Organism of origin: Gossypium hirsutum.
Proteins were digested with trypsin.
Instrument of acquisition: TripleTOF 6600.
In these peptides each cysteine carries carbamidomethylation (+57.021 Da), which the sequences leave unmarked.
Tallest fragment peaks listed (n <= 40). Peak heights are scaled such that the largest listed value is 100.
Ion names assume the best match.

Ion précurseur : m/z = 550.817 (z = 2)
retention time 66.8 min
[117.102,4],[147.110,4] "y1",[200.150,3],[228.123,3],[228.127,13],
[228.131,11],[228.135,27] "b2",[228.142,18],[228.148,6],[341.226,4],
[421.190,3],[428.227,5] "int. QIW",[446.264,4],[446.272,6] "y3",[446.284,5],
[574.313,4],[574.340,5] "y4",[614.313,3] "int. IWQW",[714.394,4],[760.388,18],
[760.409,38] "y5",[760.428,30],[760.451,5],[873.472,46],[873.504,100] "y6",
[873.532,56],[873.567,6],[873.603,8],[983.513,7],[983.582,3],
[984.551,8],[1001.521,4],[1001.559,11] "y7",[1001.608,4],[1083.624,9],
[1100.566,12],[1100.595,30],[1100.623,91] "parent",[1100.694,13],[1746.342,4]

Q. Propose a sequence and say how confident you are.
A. VQIWQWLK (confidence 99%)

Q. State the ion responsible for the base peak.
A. The peak at m/z 873.504 is y6: the last 6 residues (IWQWLK), charge 1+.

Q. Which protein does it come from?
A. Malate synthase, glyoxysomal (P17432), residues 477 to 484; it is shared, with other genes numbering 2.

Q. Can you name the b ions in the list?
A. b2.